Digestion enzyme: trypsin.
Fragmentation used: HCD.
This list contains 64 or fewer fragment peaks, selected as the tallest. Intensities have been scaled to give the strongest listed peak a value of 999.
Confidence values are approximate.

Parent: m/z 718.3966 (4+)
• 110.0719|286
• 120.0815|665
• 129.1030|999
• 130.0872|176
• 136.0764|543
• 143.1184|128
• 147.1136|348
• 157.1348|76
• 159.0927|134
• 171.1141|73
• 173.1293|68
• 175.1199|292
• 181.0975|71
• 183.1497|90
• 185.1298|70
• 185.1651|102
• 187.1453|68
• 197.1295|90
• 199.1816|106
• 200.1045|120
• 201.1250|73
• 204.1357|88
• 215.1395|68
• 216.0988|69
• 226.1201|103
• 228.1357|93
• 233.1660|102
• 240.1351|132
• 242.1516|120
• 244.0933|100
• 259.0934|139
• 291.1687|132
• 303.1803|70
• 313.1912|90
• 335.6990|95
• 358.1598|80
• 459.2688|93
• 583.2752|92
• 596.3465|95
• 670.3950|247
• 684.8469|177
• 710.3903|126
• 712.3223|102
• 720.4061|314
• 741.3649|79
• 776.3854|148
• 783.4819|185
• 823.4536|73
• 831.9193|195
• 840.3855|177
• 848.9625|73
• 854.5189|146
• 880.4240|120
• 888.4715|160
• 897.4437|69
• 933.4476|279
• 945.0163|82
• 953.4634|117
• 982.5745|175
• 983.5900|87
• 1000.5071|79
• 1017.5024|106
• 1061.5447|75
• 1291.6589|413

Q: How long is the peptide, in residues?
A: 25 residues.

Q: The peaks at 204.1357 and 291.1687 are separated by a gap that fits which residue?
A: gap=87.0330; residue=serine (S); residue mass=87.0320

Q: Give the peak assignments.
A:
147.1136  y(1)
204.1357  y(2)
291.1687  y(3)
583.2752  y(5)
712.3223  y(6)
840.3855  y(7)
953.4634  y(8)
1291.6589  y(11)
710.3903  y(12)(2+)
831.9193  y(14)(2+)
888.4715  y(15)(2+)
945.0163  y(16)(2+)
670.3950  b(6)
335.6990  b(6)(2+)
783.4819  b(7)
854.5189  b(8)
982.5745  b(9)
129.1030  y(1)-H2O
130.0872  y(1)-NH3
313.1912  int(AQL)
136.0764  Imm-Y

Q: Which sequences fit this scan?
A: KLTQAQLAQLINEKPQIIQEYESGK
Chance of being right: 0.99
Next best: none

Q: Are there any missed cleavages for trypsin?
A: Count: 1. Location: after K1.

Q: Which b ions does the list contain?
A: b6, b7, b8 and b9.

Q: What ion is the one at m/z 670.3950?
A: What appears at m/z 670.3950 is b(6), namely the first 6 residues (KLTQAQ), charge 1+.